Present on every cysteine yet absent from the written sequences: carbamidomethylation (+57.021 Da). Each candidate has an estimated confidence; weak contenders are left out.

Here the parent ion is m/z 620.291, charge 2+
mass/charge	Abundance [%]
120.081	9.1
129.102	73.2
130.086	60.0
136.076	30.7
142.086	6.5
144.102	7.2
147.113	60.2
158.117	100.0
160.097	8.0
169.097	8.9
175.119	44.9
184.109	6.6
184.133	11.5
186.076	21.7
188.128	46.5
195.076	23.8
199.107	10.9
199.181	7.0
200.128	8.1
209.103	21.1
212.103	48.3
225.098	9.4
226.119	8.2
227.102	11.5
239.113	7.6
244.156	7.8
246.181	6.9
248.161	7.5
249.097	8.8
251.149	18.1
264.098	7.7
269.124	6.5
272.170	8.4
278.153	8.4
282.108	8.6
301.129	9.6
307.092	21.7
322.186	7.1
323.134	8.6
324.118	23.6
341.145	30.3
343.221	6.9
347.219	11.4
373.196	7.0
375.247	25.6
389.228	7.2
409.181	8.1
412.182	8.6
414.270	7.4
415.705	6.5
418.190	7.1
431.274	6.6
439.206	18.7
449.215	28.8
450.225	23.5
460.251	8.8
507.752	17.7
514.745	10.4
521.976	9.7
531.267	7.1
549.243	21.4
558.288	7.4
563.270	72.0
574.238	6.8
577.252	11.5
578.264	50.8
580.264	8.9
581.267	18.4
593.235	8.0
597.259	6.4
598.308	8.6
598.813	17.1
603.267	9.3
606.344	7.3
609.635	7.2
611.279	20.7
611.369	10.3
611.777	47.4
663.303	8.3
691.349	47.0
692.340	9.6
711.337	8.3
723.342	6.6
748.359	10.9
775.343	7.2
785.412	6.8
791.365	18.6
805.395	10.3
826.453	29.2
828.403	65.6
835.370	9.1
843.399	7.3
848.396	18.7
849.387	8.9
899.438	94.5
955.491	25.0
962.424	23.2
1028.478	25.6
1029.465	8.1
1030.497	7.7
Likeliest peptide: NPQ[Deamidated]AHIEGNMK
Chance of being right: 99%
Modified residues: deamidation on Q3
Elemental formula: C51H82N16O18S
Share of listed intensity explained: 53%
Backbone bonds with an ion: 10 of 10
Protein: GDP-mannose 4,6 dehydratase (GMDS, O60547)
Protein positions: 71-81
Neutral mass: 1238.567 Da
Stretches of unproven order: none
Annotated peaks: {"147.113": "y1", "278.153": "y2", "449.215": "y4", "578.264": "y5", "691.349": "y6", "828.403": "y7", "899.438": "y8", "450.225": "y8 2+", "1028.478": "y9", "514.745": "y9 2+", "563.270": "y10 2+", "212.103": "b2", "341.145": "b3", "412.182": "b4", "549.243": "b5", "791.365": "b7", "848.396": "b8", "962.424": "b9", "129.102": "y1-H2O", "130.086": "y1-NH3", "195.076": "b2-NH3", "323.134": "b3-H2O", "324.118": "b3-NH3", "184.109": "a2", "611.279": "precursor-H2O 2+", "611.777": "precursor-NH3 2+", "199.107": "internal-PQ[Deamidated]-CO", "209.103": "internal-AH", "227.102": "internal-PQ[Deamidated]", "251.149": "internal-HI", "322.186": "internal-AHI"}

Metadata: Source organism: Homo sapiens. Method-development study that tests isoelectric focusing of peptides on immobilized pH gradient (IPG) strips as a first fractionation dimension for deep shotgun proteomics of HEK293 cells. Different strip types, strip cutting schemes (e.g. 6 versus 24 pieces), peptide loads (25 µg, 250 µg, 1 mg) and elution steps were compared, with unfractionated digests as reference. Sample conditions: run type: fraction series; strain: HEK293; material: cells; dose: 250 µg peptide; fraction: 06. Protease used: trypsin. Fragmentation used: HCD.